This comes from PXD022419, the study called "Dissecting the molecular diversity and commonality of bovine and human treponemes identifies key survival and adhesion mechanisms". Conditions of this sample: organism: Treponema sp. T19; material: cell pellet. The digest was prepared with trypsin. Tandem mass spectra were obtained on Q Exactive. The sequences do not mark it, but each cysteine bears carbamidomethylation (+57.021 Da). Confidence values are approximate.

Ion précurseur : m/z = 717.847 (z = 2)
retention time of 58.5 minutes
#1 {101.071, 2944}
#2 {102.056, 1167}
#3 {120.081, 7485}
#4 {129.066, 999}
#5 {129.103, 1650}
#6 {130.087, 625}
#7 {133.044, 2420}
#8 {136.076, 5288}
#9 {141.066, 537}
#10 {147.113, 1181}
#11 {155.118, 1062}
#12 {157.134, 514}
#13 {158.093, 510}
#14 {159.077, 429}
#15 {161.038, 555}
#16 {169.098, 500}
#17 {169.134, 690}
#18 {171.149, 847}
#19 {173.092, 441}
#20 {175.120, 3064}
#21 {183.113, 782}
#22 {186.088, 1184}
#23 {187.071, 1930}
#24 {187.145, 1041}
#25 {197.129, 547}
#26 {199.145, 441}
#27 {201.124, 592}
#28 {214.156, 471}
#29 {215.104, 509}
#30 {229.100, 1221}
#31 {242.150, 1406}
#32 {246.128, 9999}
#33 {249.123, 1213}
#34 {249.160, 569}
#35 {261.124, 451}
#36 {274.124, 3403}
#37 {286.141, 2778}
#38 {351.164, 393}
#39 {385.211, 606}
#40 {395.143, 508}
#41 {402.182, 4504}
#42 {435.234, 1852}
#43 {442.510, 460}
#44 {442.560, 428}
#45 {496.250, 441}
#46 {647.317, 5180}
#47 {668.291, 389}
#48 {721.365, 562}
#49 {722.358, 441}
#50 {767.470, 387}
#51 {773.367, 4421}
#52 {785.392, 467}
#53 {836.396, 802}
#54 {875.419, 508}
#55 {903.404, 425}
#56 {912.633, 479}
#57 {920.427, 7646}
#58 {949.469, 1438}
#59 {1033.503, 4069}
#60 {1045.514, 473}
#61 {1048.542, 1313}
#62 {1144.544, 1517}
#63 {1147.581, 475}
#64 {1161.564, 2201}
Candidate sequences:
* CLQLFGGYGYTR - high, 99%
PTMs: only the fixed ones
Elemental formula: C65H95N17O18S
Calculated mass: 1433.6762 Da
Matched intensity: 60%
Cleavages seen: 6 of 11
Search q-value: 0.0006
Protein match: Cyclohex-1-ene-1-carbonyl-CoA dehydrogenase (HMPREF9195_00088, A0AA87THK4)
Location: 344-355
Measured neutral mass: 1433.679 Da
Annotation:
a2+	246.128
y8+	920.427
Imm-F	120.081
Imm-Y	136.076
b3+	402.182
y7+	773.367
y9+	1033.503
b2+	274.124
y1+	175.120
Imm-Q	101.071
a1+	133.044
y10+	1161.564
y10-NH3+	1144.544
internal LQ	242.150
y1-NH3+	158.093
internal LQ-CO	214.156
y4+	496.250
y8-NH3+	903.404